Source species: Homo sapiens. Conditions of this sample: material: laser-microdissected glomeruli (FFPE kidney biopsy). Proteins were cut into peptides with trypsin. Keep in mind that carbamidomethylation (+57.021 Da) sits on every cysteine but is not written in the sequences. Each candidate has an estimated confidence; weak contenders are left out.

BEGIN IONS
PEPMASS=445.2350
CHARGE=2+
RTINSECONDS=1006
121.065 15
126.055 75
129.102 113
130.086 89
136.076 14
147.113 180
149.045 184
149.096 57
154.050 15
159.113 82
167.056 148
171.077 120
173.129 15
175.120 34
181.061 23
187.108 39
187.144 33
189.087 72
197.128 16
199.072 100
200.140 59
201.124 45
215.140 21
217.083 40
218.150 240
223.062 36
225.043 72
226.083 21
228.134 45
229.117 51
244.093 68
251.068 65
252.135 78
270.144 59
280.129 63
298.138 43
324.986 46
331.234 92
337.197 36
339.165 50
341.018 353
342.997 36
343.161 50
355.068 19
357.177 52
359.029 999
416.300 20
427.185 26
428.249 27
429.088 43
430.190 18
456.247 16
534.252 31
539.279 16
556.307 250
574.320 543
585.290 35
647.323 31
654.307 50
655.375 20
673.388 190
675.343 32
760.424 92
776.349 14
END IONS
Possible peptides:
* ESVENLAK (0.99)
Chemical formula: C37H64N10O15
Intensity explained: 44%
Cleavages seen: 6 of 7
Species: Homo sapiens
Neutral mass: 888.455 Da
Assigned peaks: 129.10 y1-H2O, 130.09 y1-NH3, 147.11 y1, 189.09 a2, 199.07 b2-H2O, 200.14 y2-H2O, 201.12 y2-NH3, 217.08 b2, 218.15 y2, 298.14 b3-H2O, 331.23 y3, 337.20 y6^2+, 339.17 internal-ENL-H2O, 343.16 internal-VEN, 357.18 internal-ENL, 427.19 b4-H2O, 428.25 y4-NH3, 430.19 internal-SVEN, 456.25 internal-VENL, 556.31 y5-H2O, 574.32 y5, 654.31 b6-H2O, 655.38 y6-H2O, 673.39 y6, 760.42 y7